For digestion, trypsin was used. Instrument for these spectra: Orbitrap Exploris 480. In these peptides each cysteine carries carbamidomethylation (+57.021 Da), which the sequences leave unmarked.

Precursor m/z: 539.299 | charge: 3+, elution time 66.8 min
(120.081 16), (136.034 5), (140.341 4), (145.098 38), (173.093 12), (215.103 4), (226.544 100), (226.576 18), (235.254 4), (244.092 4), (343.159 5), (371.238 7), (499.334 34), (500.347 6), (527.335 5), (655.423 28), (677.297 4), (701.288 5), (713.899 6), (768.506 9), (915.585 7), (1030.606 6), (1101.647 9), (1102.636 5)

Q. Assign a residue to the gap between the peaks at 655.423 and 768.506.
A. A difference of 113.083 is observed; it matches leucine or isoleucine (L/I), residue mass 113.084.

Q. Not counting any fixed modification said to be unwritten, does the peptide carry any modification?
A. No modifications to list.

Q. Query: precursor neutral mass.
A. The value is 1614.875 Da, the product of (m/z − 1.00728) and 3.

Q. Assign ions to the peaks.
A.
- 145.098: a2
- 499.334: y4
- 655.423: y6
- 120.081: imm(F)
- 173.093: b2
- 768.506: y7
- 1101.647: y10
- 915.585: y8
- 1030.606: y9
- 713.899: y13-NH3++
- 244.092: int QD
- 215.103: int DV

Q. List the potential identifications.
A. TAQDVADFLGVPVRK - almost certain